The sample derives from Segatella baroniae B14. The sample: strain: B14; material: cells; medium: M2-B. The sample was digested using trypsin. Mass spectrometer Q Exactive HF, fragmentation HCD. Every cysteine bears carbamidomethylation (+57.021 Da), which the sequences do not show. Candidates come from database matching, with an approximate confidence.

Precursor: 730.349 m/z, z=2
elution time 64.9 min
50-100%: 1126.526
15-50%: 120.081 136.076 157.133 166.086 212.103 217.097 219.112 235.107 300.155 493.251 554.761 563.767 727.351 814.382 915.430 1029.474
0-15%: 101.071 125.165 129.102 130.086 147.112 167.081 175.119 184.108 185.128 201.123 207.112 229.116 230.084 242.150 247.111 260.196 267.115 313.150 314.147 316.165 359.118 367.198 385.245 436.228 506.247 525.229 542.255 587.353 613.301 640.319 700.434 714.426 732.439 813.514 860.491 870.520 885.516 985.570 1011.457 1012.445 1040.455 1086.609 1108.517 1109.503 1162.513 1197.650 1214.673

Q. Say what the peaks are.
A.
| m/z | ion |
|---|---|
| 175.119 | y1 +R |
| 436.228 | y4 +GGF |
| 493.251 | y5 +G |
| 640.319 | y6 +F |
| 727.351 | y7 +S |
| 814.382 | y8 +S |
| 915.430 | y9 +T |
| 1029.474 | y10 +N |
| 1126.526 | y11 +P |
| 563.767 | y11(2+) |
| 613.301 | y12(2+) +V |
| 235.107 | b2 +FS |
| 1011.457 | y10-H2O |
| 1012.445 | y10-NH3 |
| 1108.517 | y11-H2O |
| 1109.503 | y11-NH3 |
| 554.761 | y11-H2O(2+) |
| 217.097 | b2-H2O |
| 316.165 | b3-H2O |
| 207.112 | a2 |
| 184.108 | internal PN-CO |
| 212.103 | internal PN |
| 313.150 | internal PNT |
| 120.081 | imm(F) |

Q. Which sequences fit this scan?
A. FSVPNTSSFGGGFR (99%)
Likely also present: VM[Oxidation]QTGDILNNVLK/2 at m/z 730.89, with y1 147.112, b2 247.111, y2 260.196, y5 587.353, y6 700.434, y7 813.514, y9 985.570, y10 1086.609, y11 1214.673